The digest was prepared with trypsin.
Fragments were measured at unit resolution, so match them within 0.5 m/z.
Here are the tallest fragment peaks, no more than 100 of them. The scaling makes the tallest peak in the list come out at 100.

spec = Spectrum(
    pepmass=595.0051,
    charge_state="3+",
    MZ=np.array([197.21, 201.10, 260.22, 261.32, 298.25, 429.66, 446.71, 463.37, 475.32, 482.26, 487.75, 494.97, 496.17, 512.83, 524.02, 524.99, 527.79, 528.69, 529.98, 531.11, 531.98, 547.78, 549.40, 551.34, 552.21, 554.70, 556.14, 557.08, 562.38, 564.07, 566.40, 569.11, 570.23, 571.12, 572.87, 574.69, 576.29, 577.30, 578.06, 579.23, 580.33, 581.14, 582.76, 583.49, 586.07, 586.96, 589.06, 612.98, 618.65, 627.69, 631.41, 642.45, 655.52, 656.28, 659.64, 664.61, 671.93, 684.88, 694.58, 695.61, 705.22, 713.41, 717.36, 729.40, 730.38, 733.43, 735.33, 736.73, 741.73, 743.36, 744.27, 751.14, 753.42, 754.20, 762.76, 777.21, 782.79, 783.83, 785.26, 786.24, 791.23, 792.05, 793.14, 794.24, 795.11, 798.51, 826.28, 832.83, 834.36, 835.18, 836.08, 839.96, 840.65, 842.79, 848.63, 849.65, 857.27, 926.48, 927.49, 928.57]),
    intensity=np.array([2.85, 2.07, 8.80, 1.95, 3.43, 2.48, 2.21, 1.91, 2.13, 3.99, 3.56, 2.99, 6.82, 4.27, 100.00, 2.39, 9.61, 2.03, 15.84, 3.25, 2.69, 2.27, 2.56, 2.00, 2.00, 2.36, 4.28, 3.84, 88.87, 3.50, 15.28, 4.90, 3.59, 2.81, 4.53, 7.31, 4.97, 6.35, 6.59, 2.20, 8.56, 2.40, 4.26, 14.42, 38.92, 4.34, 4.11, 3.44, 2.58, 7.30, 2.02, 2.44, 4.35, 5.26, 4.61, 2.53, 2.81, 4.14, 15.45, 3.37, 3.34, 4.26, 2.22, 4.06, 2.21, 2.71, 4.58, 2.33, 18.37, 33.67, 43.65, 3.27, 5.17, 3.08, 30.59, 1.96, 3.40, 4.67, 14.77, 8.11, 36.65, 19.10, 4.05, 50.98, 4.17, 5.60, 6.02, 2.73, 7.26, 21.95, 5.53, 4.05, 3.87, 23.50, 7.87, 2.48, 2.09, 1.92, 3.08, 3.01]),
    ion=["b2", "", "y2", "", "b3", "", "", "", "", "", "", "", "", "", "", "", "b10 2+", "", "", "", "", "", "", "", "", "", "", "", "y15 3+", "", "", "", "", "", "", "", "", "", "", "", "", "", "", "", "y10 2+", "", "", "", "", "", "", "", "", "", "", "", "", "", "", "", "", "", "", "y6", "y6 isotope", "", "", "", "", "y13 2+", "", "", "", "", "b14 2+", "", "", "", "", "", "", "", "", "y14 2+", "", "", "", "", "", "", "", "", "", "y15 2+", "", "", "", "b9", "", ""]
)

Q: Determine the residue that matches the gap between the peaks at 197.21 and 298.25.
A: That is a gap of 101.04, so it matches threonine (T) (residue mass 101.05).

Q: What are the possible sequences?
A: VPTPAFISIKEPQDLK (0.99)

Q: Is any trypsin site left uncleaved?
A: 1: after K10.

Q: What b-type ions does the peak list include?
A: b2, b3, b9, b10 and b14.

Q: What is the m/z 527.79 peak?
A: m/z 527.79, ion b10 2+, the first 10 residues (VPTPAFISIK), charge 2+.

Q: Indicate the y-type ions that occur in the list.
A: y2, y6, y10, y13, y14 and y15.